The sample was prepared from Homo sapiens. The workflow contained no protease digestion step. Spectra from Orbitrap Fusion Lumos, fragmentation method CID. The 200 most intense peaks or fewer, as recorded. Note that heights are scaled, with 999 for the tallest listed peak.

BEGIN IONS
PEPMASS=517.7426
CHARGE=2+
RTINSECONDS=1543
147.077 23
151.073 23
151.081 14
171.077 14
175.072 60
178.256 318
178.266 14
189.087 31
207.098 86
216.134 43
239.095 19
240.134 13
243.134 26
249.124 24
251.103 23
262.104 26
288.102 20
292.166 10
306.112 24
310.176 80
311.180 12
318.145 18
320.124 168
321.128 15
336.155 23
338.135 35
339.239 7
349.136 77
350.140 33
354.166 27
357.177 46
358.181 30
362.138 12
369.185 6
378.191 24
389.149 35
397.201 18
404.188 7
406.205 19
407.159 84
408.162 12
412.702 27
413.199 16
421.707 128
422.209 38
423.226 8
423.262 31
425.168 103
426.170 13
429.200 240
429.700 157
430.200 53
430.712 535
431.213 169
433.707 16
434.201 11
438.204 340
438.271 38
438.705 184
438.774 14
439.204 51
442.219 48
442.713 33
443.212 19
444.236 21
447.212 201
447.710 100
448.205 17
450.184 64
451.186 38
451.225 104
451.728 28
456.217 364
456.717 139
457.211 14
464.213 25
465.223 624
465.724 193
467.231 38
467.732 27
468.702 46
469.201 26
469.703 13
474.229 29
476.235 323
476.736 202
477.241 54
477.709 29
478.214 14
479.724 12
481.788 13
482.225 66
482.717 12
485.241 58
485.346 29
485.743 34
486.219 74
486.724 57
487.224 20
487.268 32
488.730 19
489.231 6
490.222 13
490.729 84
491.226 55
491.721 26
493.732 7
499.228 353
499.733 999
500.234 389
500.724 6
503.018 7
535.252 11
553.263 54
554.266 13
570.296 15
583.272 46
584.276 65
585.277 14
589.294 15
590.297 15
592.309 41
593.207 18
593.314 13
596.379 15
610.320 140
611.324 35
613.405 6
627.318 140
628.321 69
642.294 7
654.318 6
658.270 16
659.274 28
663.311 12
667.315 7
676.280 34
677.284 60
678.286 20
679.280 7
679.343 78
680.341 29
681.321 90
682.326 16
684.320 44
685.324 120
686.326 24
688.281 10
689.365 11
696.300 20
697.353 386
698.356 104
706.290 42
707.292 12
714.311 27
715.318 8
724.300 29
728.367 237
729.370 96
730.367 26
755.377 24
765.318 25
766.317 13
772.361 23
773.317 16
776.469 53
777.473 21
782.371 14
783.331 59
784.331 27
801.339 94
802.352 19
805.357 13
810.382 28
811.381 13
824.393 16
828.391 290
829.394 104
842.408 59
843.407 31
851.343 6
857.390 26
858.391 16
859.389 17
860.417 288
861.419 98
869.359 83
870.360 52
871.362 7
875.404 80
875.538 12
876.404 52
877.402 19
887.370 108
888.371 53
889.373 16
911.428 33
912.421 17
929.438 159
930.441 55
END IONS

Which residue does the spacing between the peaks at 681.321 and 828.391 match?
Gap of 147.070 observed, consistent with residue mass 147.068 for phenylalanine (F).

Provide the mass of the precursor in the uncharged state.
1033.471 Da, which is the difference m/z − 1.00728 multiplied by 2.

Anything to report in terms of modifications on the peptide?
None.

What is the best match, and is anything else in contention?
SSYSKQFTS
ID confidence: 0.99

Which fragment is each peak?
ion	m/z
a2	147.077
b2	175.072
y2-18	189.087
y2	207.098
SK internal	216.134
FT internal	249.124
SY internal	251.103
b3-18	320.124
b3-18 isotope	321.128
y3-18	336.155
b3	338.135
y3	354.166
b4-18	407.159
b4-18 isotope	408.162
y7-18^2	421.707
y7-18^2 isotope	422.209
b4	425.168
b4 isotope	426.170
y7^2	430.712
y7^2 isotope	431.213
b8-18^2	456.217
b8-18^2 isotope	456.717
y4-18	464.213
b8^2	465.223
b8^2 isotope	465.724
y8^2	474.229
y4	482.225
b5-18	535.252
b5	553.263
b5 isotope	554.266
y5-18	592.309
y5-18 isotope	593.314
y5	610.320
y5 isotope	611.324
b6-18	663.311
y6-18	679.343
y6-18 isotope	680.341
b6	681.321
b6 isotope	682.326
y6	697.353
y6 isotope	698.356
b7-18	810.382
b7-18 isotope	811.381
b7	828.391
b7 isotope	829.394
y7-18	842.408
y7-18 isotope	843.407
y7	860.417
y7 isotope	861.419
b8-18	911.428
b8	929.438
b8 isotope	930.441

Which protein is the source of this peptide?
Fibrinogen alpha chain (FGA, P02671), residues 577 to 585.

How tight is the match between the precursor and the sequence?
Theoretical m/z 517.7431; mass error -1.0 ppm.

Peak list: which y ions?
y2, y3, y4, y5, y6, y7 and y8.